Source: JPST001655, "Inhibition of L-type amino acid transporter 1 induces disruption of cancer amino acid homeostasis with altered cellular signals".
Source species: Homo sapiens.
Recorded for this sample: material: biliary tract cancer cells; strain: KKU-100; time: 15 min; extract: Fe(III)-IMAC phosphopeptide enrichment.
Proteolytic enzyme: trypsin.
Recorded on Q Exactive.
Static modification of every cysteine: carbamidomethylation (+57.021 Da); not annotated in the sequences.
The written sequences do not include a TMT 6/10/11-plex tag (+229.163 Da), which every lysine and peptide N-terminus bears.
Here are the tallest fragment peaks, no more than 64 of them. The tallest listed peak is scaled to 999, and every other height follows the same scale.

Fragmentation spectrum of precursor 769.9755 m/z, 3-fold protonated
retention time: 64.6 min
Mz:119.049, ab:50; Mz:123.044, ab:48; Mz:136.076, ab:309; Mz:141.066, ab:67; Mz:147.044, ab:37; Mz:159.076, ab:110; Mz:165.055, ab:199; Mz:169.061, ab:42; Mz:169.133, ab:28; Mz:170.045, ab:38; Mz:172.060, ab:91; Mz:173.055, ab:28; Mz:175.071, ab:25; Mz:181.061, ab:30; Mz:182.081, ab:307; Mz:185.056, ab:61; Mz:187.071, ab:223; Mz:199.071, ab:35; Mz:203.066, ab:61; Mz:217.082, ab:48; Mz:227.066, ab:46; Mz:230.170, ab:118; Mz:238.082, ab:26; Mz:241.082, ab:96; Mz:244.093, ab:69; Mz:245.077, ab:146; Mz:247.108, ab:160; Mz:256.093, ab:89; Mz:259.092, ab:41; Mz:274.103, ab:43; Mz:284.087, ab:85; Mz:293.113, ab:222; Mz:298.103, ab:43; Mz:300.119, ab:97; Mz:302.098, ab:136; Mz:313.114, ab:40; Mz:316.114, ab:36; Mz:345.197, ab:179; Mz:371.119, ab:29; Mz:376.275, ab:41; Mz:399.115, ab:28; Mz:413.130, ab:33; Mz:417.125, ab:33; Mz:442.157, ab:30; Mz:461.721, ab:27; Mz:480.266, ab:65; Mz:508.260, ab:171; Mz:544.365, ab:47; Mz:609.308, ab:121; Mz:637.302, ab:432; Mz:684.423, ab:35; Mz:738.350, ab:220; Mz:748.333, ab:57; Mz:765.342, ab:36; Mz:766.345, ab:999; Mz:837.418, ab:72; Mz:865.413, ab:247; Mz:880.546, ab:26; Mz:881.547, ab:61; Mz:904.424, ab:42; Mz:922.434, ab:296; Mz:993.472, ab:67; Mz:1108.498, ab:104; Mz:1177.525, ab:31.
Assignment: DYEEVGADSADGEDEGEEY [99%]
PTMs: only the fixed ones; Formula: C92[13C]4H135N20[15N]O45; Calculated monoisotopic mass: 2306.9025 Da; Mass error: +0.9 ppm; Bond coverage: 9 of 18; Neutral mass: 2306.905 Da
Peak labels: 766.345: b4 | 637.302: b3 | 136.076: imm Y | 182.081: y1 | 922.434: b6 | 865.413: b5 | 187.071: internal AD | 293.113: y2-H2O | 738.350: a4 | 345.197: b1 | 508.260: b2 | 245.077: internal ED | 302.098: internal DGE | 609.308: a3 | 230.170: cleaved tag | 159.076: internal SA | 1108.498: b8 | 241.082: internal EE-H2O | 256.093: internal ADS-H2O | 284.087: internal DGE-H2O | 837.418: a5 | 244.093: internal GAD | 993.472: b7 | 141.066: internal SA-H2O | 480.266: a2 | 203.066: internal DS | 185.056: internal DS-H2O | 748.333: b4-H2O | 217.082: internal ED-CO | 227.066: internal ED-H2O | 298.103: internal EGE-H2O | 274.103: internal ADS | 904.424: b6-H2O | 259.092: internal EE | 316.114: internal EGE | 417.125: internal DGED | 1177.525: b9-H2O | 173.055: internal DG | 175.071: internal DS-CO